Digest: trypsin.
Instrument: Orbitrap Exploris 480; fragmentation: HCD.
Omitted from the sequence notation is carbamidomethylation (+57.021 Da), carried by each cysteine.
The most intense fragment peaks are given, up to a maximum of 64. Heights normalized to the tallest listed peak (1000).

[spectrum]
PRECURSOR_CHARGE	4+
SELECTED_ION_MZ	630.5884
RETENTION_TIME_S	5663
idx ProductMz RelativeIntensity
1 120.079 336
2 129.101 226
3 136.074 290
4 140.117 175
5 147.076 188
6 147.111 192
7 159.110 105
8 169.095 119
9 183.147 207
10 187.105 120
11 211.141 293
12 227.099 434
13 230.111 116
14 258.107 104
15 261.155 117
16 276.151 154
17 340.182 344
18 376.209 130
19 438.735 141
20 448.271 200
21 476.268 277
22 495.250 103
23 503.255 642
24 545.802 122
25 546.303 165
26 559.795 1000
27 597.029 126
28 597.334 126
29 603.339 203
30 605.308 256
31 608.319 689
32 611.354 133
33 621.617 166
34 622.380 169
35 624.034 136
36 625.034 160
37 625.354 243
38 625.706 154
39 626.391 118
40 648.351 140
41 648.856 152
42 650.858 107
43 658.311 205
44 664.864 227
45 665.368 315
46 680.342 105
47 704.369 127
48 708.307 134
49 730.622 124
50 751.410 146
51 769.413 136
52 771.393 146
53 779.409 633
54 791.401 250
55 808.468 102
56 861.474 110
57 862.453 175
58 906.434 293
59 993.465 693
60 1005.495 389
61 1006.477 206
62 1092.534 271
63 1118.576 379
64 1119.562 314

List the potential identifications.
GHRIESVPELPLVVSDSVESIEK (prob. 0.99)

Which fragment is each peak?
- b10++, 559.795
- y9, 993.465
- b11++, 608.319
- b9++, 503.255
- b7, 779.409
- int. PE, 227.099
- b9, 1005.495
- b10, 1118.576
- int. PEL, 340.182
- b12++ isotope, 665.368
- int. LP, 211.141
- y8, 906.434
- y4, 476.268
- y10, 1092.534
- y5, 605.308
- y7, 791.401
- b12++, 664.864
- y1-H2O, 129.101
- int. LP-CO, 183.147
- y1, 147.111
- y16-NH3++, 862.453
- y2, 276.151
- a7, 751.410
- b8++, 438.735
- y6, 704.369
- int. SV, 187.105
- int. SV-H2O, 169.095
- int. SV-CO, 159.110
- b6, 680.342

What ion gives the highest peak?
The ion b10++ gives the peak at m/z 559.795; it corresponds to the first 10 residues (GHRIESVPEL), charge 2+.

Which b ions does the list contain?
b6, b7, b8, b9, b10, b11 and b12.

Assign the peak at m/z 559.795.
m/z 559.795 = b10++; the first 10 residues (GHRIESVPEL), charge 2+.

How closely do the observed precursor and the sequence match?
Against the calculated m/z of 630.5892, the error is -1.3 ppm.